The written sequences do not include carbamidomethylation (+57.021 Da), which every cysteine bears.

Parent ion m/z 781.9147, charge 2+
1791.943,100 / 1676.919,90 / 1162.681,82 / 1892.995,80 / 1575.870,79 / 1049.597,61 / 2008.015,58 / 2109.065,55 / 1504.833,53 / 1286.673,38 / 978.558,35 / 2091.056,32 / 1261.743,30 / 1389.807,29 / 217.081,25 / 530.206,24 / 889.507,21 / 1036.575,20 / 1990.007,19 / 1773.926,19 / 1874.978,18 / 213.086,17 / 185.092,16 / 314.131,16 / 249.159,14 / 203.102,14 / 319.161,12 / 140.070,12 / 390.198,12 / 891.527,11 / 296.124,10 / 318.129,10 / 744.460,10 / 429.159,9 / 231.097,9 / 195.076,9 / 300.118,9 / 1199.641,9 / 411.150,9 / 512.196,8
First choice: YISYFSGLLSGSIR
Confidence in the match: fairly confident, 90%
Lower-ranked matches: none in contention
Mods: none | Molecular formula: C73H111N17O21 | Precursor error: +0.5 ppm | Intensity explained: 9% | Backbone bonds with an ion: 4 of 13 | Order not fixed by the main ion series: Y1-I2, S6-R14
Peaks accounted for:
249.159 → a2
889.507 → y9
1036.575 → y10
1199.641 → y11
1286.673 → y12

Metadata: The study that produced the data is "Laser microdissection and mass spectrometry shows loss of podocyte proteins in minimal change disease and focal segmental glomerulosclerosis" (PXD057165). Organism(s): Homo sapiens. Sample conditions: material: kidney glomeruli (laser-microdissected, FFPE biopsy); clinical group: membranous nephropathy. The proteins underwent trypsin digestion. Spectra were acquired on Q Exactive.